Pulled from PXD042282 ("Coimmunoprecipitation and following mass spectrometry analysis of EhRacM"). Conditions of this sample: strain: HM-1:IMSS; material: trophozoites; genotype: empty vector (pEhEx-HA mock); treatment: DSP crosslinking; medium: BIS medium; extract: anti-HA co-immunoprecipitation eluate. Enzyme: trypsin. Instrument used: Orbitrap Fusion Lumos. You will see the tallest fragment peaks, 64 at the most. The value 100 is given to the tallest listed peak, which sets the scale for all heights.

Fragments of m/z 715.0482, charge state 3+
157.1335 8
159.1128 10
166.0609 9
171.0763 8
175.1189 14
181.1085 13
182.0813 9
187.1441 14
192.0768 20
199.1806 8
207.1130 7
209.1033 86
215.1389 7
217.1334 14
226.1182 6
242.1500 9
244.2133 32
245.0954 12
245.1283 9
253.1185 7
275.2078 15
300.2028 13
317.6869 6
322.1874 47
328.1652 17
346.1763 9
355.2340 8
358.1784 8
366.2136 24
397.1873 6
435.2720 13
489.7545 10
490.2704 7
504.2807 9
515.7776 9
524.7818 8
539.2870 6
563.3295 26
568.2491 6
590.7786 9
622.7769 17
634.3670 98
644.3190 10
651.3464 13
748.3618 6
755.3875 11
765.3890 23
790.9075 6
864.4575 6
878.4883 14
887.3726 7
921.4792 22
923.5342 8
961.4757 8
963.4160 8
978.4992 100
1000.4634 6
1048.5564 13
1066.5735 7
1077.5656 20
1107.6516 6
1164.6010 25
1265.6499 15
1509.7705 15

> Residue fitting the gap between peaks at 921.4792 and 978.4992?
Gap 57.0200: glycine (G), residue mass 57.0215.

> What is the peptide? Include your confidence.
AHIIQAPFTSVGGVNFNDKK
Reliability: 0.99

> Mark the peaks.
ion	m/z
y2	275.2078
y4	504.2807
y5	651.3464
y6	765.3890
y7	864.4575
y8	921.4792
y9	978.4992
y9++	489.7545
y10	1077.5656
y10++	539.2870
y11	1164.6010
y12	1265.6499
y14	1509.7705
y14++	755.3875
y15++	790.9075
b2	209.1033
b3	322.1874
b4	435.2720
b5	563.3295
b6	634.3670
b6++	317.6869
b7++	366.2136
b8	878.4883
b9++	490.2704
b10	1066.5735
y6-NH3	748.3618
y9-NH3	961.4757
b10-H2O	1048.5564
b10-H2O++	524.7818
a2	181.1085
PF-CO internal	217.1334
IQ internal	242.1500
PF internal	245.1283
PFT-H2O internal	328.1652
PFT internal	346.1763
IIQ internal	355.2340

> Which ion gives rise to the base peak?
m/z 978.4992 is assigned as y9, that is, the last 9 residues (GGVNFNDKK), charge 1+.

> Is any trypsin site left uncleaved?
1, namely after K19.

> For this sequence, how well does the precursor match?
Since the calculated m/z is 715.0480, the error works out to +0.3 ppm.